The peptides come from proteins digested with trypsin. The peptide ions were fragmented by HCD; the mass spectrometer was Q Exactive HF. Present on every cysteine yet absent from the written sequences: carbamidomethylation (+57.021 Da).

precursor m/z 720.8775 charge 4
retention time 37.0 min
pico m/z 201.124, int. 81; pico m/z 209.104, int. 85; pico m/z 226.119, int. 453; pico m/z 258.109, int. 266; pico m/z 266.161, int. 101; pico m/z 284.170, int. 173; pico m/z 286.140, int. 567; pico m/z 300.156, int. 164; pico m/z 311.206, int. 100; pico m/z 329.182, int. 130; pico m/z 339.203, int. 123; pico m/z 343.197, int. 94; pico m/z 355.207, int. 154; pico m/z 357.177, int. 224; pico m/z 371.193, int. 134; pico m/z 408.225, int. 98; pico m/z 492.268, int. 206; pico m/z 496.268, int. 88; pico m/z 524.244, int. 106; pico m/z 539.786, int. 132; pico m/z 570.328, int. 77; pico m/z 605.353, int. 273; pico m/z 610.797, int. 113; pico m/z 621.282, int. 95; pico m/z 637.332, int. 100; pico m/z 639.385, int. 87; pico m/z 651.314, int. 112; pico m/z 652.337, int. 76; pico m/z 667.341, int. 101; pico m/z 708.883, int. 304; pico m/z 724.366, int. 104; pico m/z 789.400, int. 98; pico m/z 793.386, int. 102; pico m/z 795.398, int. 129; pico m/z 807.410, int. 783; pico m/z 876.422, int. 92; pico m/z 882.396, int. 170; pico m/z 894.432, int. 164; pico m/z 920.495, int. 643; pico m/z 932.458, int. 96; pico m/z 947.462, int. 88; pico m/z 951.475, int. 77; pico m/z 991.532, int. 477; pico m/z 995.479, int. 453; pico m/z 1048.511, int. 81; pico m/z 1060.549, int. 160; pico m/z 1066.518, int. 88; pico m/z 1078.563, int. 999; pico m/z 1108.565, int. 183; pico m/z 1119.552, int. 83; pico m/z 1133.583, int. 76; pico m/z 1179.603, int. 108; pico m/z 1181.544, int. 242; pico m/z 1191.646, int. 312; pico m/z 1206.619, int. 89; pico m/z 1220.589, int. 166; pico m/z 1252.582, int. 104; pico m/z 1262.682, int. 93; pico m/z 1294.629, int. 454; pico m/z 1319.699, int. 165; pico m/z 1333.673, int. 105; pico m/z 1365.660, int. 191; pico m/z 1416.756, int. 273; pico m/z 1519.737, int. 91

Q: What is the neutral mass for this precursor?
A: A neutral mass of 2879.481 Da follows from (m/z − 1.00728) × 4.

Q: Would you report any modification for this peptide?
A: None to report.

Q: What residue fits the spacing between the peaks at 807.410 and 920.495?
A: The match is leucine or isoleucine (L/I): gap 113.085, residue mass 113.084.

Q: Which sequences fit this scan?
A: VADALTTAAGHLDDLPGALSALSDLHAHK
Assignment confidence: 0.99

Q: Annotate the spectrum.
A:
ion	m/z
y2	284.170
y3	355.207
y4	492.268
y5	605.353
y7	807.410
y8	920.495
y9	991.532
y9 2+	496.268
y10	1078.563
y10 2+	539.786
y11	1191.646
y12	1262.682
y13	1319.699
y14	1416.756
y14 2+	708.883
b3	286.140
b4	357.177
y2-H2O	266.161
y7-H2O	789.400
y10-H2O	1060.549
a4	329.182
internal LS	201.124
internal HA	209.104
internal PGA	226.119
internal ADA	258.109
internal DAL	300.156
internal LPGA	339.203
internal ALSA	343.197
internal ADAL	371.193